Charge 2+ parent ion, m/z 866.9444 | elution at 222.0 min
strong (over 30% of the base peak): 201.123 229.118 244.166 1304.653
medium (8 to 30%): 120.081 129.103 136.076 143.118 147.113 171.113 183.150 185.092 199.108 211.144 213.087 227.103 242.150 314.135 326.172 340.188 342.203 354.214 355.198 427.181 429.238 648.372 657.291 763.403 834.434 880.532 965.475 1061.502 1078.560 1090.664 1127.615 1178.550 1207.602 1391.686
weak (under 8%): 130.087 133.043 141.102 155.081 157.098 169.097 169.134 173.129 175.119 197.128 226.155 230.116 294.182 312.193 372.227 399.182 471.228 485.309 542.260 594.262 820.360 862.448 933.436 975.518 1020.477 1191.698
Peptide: DIISPELMADYLQPK [99%]
PTMs: none
Mass error: -0.6 ppm
Share of listed intensity explained: 68%
Protein match: Serine/threonine-protein kinase ATR (ATR, Q13535)
Position in protein: 1112-1126
Measured neutral mass: 1731.874 Da
Order taken from the database: D1-I2
Interpreted peaks: y1-H2O+ = 129.10 | y1-NH3+ = 130.09 | imm Y = 136.08 | y1+ = 147.11 | SP-CO internal = 157.10 | SP internal = 185.09 | PE-CO internal = 199.11 | a2+ = 201.12 | y2-H2O+ = 226.16 | PE internal = 227.10 | b2+ = 229.12 | LQ internal = 242.15 | y2+ = 244.17 | SPE internal = 314.14 | PEL internal = 340.19 | b3+ = 342.20 | y3-H2O+ = 354.21 | y3-NH3+ = 355.20 | y3+ = 372.23 | b4+ = 429.24 | PELM internal = 471.23 | y4+ = 485.31 | PELMA internal = 542.26 | y5+ = 648.37 | PELMAD internal = 657.29 | y6+ = 763.40 | y7+ = 834.43 | y8+ = 965.48 | y9+ = 1078.56 | y10+ = 1207.60 | y11+ = 1304.65 | y12+ = 1391.69

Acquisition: Sample organism: Homo sapiens. Recorded for this sample: material: cell line; strain: HEYA8. Peptides were produced with trypsin as the protease. Ion dissociation was performed by HCD.